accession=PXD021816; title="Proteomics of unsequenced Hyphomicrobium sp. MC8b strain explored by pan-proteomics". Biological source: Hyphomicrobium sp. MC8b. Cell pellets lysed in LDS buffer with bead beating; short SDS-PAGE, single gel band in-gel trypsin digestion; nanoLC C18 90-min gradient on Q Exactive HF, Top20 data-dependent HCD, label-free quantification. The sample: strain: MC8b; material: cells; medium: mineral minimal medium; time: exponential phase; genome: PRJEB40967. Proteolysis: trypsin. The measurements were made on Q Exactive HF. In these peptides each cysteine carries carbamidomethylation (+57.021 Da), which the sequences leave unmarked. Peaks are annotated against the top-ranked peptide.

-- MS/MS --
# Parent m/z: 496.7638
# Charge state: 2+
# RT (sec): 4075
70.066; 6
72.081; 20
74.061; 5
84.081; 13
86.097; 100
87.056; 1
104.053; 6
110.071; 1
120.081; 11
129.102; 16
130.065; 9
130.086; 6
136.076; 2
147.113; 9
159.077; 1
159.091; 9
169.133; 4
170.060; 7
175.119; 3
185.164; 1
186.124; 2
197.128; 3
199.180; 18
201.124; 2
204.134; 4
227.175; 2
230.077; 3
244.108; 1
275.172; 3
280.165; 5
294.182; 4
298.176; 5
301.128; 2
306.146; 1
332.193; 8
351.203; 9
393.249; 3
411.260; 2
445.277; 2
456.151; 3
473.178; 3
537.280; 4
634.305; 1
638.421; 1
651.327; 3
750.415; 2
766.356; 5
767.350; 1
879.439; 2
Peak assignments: y1 +K (147.113), y2 +F (294.182), y3 +G (351.203), y4 +W (537.280), y5 +N (651.327), y6 +D (766.356), y7 +L (879.439), b2 +LL (227.175), y1-H2O (129.102), y1-NH3 (130.086), y5-NH3 (634.305), a2 (199.180), internal-DN (230.077), internal-WG (244.108), internal-NW (301.128), internal-DNWG (473.178), imm. K-NH3 (84.081), imm. L/I (86.097), imm. N (87.056), imm. F (120.081), imm. W (159.091)
Possible sequences:
1) LLDNWGFK (0.99)
Molecular formula: C48H69N11O12
Precursor error: +0.3 ppm
Share of listed intensity explained: 66%
Bonds covered: 7 of 7
Apparently also in the isolation window: KVPVTIVTGFLGAGK, 3+, precursor 496.30. Ions: y2 (204.134), y3 (275.172), y4 (332.193), y5 (445.277), b6 (638.421), y8 (750.415)